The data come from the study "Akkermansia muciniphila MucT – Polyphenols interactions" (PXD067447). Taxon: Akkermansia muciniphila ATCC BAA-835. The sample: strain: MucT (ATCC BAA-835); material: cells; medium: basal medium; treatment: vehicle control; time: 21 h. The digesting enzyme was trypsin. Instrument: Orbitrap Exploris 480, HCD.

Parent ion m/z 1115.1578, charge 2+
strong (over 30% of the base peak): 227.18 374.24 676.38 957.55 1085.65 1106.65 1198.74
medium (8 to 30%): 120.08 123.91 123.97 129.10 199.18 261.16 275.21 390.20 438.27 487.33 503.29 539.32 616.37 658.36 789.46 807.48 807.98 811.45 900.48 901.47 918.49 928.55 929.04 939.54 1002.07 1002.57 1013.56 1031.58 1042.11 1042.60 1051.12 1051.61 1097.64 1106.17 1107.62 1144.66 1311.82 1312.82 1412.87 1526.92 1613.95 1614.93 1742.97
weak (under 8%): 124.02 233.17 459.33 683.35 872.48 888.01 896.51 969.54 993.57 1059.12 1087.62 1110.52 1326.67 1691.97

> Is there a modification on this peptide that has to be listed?
No, none to report.

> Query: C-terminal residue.
Lysine (K)

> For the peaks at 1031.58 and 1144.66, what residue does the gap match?
Observed 113.08, residue mass 113.08, matched to leucine or isoleucine (L/I).

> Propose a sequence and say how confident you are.
1) ILFLESNTLLKPAIHTYKK (prob. 99%)

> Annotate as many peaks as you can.
120.08 is imm F; 129.10 is y(1)-18; 199.18 is a(2); 227.18 is b(2); 233.17 is int. LF-28; 261.16 is int. LF; 275.21 is y(2); 374.24 is b(3); 390.20 is int. FLE; 438.27 is y(3); 487.33 is b(4); 503.29 is int. LFLE; 539.32 is y(4); 616.37 is b(5); 676.38 is y(5); 789.46 is y(6); 807.48 is y(14)(2+); 807.98 is y(14)(2+)+i; 888.01 is b(16)-17(2+); 896.51 is b(16)(2+); 900.48 is b(8)-18; 901.47 is b(8)-17; 918.49 is b(8); 928.55 is y(16)(2+); 939.54 is y(8)-18; 957.55 is y(8); 969.54 is b(17)-17(2+); 993.57 is y(17)-17(2+); 1002.07 is y(17)(2+); 1002.57 is y(17)(2+)+i; 1013.56 is b(9)-18; 1031.58 is b(9); 1042.11 is b(18)(2+); 1085.65 is y(9); 1106.65 is p-17(2+); 1144.66 is b(10); 1198.74 is y(10); 1311.82 is y(11); 1312.82 is y(11)+i; 1412.87 is y(12); 1526.92 is y(13); 1613.95 is y(14); 1742.97 is y(15)

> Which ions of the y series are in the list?
y2, y3, y4, y5, y6, y8, y9, y10, y11, y12, y13, y14, y15, y16 and y17.